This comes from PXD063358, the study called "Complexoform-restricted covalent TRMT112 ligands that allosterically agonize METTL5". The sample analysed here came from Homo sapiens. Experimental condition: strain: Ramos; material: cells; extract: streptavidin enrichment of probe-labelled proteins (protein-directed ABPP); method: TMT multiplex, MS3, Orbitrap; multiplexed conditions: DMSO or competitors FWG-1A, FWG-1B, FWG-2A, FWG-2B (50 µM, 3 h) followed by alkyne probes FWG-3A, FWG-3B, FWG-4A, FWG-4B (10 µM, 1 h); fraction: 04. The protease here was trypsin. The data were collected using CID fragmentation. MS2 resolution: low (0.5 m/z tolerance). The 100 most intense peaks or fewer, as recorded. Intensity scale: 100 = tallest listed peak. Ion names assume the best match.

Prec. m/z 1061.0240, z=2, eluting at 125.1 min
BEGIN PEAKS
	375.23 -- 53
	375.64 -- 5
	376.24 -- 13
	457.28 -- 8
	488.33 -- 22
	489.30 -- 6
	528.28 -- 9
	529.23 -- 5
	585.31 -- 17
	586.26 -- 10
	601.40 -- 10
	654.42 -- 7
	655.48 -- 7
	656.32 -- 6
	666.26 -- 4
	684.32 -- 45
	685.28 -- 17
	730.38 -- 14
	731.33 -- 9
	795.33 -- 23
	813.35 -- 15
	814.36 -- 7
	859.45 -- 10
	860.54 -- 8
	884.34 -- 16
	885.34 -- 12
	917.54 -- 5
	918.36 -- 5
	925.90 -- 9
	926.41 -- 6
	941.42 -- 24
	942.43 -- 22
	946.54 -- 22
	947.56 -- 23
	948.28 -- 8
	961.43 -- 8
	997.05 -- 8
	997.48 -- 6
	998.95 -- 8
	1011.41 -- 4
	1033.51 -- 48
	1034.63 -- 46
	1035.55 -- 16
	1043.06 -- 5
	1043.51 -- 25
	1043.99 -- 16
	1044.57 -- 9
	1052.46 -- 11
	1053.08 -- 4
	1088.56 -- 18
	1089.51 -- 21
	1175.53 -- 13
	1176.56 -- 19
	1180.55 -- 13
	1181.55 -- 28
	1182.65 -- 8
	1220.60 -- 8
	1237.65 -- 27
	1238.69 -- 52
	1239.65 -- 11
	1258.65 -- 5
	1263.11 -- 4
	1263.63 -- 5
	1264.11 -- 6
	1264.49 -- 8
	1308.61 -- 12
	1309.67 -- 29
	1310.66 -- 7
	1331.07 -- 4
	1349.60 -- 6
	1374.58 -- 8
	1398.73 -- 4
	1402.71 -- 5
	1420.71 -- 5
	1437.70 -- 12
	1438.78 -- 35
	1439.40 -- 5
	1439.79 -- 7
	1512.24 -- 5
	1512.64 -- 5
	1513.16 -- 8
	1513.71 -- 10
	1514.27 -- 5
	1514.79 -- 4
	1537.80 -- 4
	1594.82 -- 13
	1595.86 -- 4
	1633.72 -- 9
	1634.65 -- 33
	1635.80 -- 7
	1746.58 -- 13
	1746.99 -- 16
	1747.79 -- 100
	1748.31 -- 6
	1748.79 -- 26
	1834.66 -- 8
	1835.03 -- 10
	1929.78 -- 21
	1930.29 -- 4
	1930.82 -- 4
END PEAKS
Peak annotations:
y3 +SLR	375.23
y4 +L	488.33
y5 +L	601.40
y6 +E	730.38
y7 +E	859.45
y8 +S	946.54
y9 +S	1033.51
y10 +F	1180.55
y11 +G	1237.65
y12 +A	1308.61
y13 +E	1437.70
b6	457.28
b7 +A	528.28
b8 +G	585.31
b9 +V	684.32
b10 +E	813.35
b11 +A	884.34
b12 +G	941.42
b13 +F	1088.56
b14 +S	1175.53
b18	1633.72
y11-NH3	1220.60
y13-NH3	1420.71
b9-H2O	666.26
b10-H2O	795.33
b16-NH3	1374.58
y4 isotope	489.30
b9 isotope	685.28
y6 isotope	731.33
b10 isotope	814.36
b11 isotope	885.34
Ranked matches:
1) (+42.01)-SAAGAGAGVEAGFSSEELLSLR (99%)
Modifications: acetylation on the N-terminus; Calculated mass: 2120.0386 Da; Precursor error: -2.4 ppm; Share of listed intensity explained: 37%; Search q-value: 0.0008; Protein match: Ankyrin repeat domain-containing protein 10 (ANKRD10, Q9NXR5); Position in protein: 2-23; Taxon: Homo sapiens; Measured neutral mass: 2120.033 Da